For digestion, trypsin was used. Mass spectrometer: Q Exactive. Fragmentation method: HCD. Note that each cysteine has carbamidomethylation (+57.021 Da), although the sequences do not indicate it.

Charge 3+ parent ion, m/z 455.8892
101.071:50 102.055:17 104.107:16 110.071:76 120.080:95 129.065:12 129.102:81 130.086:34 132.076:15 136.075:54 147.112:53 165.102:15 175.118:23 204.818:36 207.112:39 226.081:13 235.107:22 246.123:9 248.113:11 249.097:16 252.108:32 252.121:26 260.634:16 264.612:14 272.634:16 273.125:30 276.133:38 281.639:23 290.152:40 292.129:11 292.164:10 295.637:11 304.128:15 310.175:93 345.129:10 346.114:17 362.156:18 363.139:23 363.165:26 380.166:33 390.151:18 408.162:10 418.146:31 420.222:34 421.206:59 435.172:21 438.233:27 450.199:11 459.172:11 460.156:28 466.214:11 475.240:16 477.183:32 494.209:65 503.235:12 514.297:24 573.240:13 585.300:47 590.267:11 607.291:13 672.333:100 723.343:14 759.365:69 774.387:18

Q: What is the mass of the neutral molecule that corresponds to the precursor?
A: The calculation (m/z − 1.00728) × 3 returns 1364.646 Da.

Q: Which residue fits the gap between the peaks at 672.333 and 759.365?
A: For a gap of 87.032, the match is serine (S), with residue mass 87.032.

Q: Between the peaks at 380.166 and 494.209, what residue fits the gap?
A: A residue mass of 114.043, that of asparagine (N), matches the observed gap of 114.043.

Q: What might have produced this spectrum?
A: NQHNISSFQYK, 99%

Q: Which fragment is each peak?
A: 101.07 (immonium Q) | 110.07 (immonium H) | 120.08 (immonium F) | 129.10 (y1-H2O) | 130.09 (y1-NH3) | 136.08 (immonium Y) | 147.11 (y1) | 207.11 (SF-CO internal) | 226.08 (b2-NH3) | 235.11 (SF internal) | 252.11 (HN internal) | 276.13 (FQ internal) | 292.13 (QY internal) | 292.16 (y2-H2O) | 295.64 (b5-NH3^2+) | 310.18 (y2) | 362.16 (b3-H2O) | 363.14 (b3-NH3) | 363.17 (SFQ internal) | 380.17 (b3) | 420.22 (y3-H2O) | 421.21 (y3-NH3) | 438.23 (y3) | 450.20 (SSFQ internal) | 466.21 (a4) | 477.18 (b4-NH3) | 494.21 (b4) | 585.30 (y4) | 590.27 (b5-NH3) | 607.29 (b5) | 672.33 (y5) | 759.37 (y6)

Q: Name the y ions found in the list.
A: y1, y2, y3, y4, y5 and y6.

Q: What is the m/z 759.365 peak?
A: It is y6 at m/z 759.365: the last 6 residues (SSFQYK), charge 1+.